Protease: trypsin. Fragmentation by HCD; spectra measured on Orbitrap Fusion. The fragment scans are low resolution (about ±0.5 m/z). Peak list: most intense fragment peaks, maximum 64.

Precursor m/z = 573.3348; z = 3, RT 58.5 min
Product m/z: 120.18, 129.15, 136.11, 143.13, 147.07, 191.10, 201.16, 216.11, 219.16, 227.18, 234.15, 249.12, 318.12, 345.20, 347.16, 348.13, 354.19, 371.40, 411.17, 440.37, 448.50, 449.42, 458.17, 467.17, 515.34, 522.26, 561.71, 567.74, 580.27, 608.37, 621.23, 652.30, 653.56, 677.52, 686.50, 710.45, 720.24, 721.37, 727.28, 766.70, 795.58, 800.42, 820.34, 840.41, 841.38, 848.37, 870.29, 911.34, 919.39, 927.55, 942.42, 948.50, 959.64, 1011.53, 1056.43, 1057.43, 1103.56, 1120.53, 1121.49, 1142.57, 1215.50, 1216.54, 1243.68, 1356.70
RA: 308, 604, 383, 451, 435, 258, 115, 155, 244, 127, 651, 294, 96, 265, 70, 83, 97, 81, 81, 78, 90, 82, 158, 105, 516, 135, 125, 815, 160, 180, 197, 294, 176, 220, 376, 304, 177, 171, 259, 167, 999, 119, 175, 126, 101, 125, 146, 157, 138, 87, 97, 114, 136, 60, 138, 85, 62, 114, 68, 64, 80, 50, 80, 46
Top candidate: KGIIELSRELMTISK
Reliability: secure, 99%
Modifications: none | Formula: C75H136N20O23S | Theoretical neutral mass: 1716.9808 Da | Precursor error: +1.0 ppm | Neutral mass: 1716.983 Da | Order not shown by the fragments: G2-I3, I4-S7, E9-M11
Peaks accounted for: y1 147.07; y2 234.15; y3 347.16; y4 448.50; y7 2+ 411.17; y12 2+ 710.45; y14 2+ 795.58; b7 2+ 371.40; b12 2+ 686.50; b12 3+ 458.17; y1-H2O 129.15; y2-H2O 216.11; b8-H2O 2+ 440.37; b12-H2O 2+ 677.52; parent-H2O 3+ 567.74